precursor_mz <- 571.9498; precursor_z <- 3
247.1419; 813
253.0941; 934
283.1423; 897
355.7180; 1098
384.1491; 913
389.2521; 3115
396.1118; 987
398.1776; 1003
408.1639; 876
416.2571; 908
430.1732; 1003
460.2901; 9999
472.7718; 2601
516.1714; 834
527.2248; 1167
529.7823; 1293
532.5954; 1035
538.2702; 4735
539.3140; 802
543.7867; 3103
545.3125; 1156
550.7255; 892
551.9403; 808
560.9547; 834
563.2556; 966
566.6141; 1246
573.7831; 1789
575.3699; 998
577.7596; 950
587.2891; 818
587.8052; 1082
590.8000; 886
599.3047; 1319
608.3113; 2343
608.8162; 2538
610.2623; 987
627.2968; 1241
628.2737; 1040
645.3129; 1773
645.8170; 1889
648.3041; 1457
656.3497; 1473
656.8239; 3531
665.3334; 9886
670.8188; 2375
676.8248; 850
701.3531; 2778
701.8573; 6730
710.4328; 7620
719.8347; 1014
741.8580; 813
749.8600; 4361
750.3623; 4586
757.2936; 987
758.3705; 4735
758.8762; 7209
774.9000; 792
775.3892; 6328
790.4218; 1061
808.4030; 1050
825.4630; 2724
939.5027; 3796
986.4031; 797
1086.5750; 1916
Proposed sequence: TPWNEFNDHLATIR 99%
Modified residues: none | Calculated mass: 1712.8271 Da | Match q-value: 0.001 | Stretches of unproven order: H9-L10, T12-R14
Peak annotations: DH internal 253.0941, y6 2+ 355.7180, y3 389.2521, WNE internal 430.1732, y4 460.2901, PWNE internal 527.2248, y13 3+ 538.2702, y9 2+ 543.7867, y10-H2O 2+ 599.3047, y10 2+ 608.3113, y10 2+ iso1 608.8162, b5-H2O 610.2623, b5 628.2737, y11-NH3 2+ 656.8239, y11 2+ 665.3334, y6 710.4328, y12-NH3 2+ 749.8600, y12-NH3 2+ iso1 750.3623, y12 2+ 758.3705, y12 2+ iso1 758.8762, y7 825.4630, y8 939.5027, b8-H2O 986.4031, y9 1086.5750

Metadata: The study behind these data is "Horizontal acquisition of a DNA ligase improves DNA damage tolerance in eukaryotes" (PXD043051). Origin (species): Adineta vaga. Conditions of this sample: material: whole animal soluble protein extract. Digestion: trypsin. Acquisition instrument: timsTOF Pro.